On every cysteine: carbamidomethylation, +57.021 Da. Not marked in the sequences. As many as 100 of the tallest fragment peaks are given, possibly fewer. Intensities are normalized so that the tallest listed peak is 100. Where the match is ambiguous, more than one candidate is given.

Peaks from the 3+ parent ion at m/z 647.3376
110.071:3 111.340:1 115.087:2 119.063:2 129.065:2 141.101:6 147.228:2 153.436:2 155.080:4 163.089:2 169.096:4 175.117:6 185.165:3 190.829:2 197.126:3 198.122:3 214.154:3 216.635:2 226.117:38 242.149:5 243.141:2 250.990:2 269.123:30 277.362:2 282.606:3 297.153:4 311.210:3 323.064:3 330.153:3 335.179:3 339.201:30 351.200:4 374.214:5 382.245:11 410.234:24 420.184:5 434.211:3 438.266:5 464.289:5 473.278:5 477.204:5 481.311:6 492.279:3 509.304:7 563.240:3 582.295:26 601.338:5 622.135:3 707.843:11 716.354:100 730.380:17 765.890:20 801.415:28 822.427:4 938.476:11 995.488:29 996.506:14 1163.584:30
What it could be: {"APQLVPGNPAGHAEQVQAR": "near certain, 99%"}
Monoisotopic mass: 1939.0024 Da
Matched intensity: 84%
Bonds covered: 13 of 18
Residues the ladder does not order: A1-P2, P6-N8, P9-A10, Q17-A18
Fragment assignments:
m/z 110.071: imm H
m/z 129.065: AG internal
m/z 141.101: a2
m/z 155.080: PG internal
m/z 169.096: b2
m/z 175.117: y1
m/z 197.126: VP internal
m/z 198.122: PQ-28 internal
m/z 214.154: QL-28 internal
m/z 226.117: PQ internal
m/z 242.149: QL internal
m/z 269.123: PGN internal
m/z 297.153: b3
m/z 339.201: PQL internal
m/z 374.214: y3
m/z 410.234: b4
m/z 434.211: PAGHA internal
m/z 438.266: PQLV internal
m/z 473.278: y4
m/z 481.311: a5
m/z 492.279: b5-17
m/z 509.304: b5
m/z 582.295: y11^2
m/z 601.338: y5
m/z 707.843: y14-17^2
m/z 716.354: y14^2
m/z 730.380: y6
m/z 765.890: y15^2
m/z 801.415: y7
m/z 822.427: y16^2
m/z 938.476: y8
m/z 995.488: y9
m/z 1163.584: y11

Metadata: The sample comes from Homo sapiens. The technique used to fragment the peptides was HCD.